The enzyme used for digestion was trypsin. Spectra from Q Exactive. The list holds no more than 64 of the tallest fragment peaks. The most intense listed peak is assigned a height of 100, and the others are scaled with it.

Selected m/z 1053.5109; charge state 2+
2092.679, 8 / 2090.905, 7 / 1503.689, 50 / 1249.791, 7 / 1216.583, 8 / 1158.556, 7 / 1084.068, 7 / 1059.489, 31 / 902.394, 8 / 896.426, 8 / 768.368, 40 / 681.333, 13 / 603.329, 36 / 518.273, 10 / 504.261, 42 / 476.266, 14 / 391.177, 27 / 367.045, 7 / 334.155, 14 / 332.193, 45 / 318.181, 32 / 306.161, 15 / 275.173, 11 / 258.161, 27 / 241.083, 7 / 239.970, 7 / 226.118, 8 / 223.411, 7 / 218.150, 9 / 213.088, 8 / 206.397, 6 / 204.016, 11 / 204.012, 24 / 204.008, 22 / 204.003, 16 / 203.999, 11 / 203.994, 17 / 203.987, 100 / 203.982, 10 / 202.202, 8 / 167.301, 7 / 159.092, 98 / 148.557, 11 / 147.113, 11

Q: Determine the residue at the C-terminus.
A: K, that is, lysine.

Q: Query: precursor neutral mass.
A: The neutral mass is 2105.007 Da, from (m/z − 1.00728) × 2.

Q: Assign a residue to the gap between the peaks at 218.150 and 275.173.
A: Taking the difference yields 57.023, in agreement with glycine (G), residue mass 57.021.

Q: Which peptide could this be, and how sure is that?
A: LGFWVSSNGVYQSYWGGAK
Confidence in the match: 0.99
Next best: n/a

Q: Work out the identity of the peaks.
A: 147.113 y1; 218.150 y2; 275.173 y3; 332.193 y4; 518.273 y5; 681.333 y6; 768.368 y7; 896.426 y8; 1059.489 y9; 1158.556 y10; 1503.689 y14; 318.181 b3; 504.261 b4; 603.329 b5; 476.266 a4; 306.161 internal FW-CO; 334.155 internal FW; 391.177 internal GFW; 159.092 Imm-W

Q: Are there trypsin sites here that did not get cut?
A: Count: 0.

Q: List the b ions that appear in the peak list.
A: b3, b4 and b5.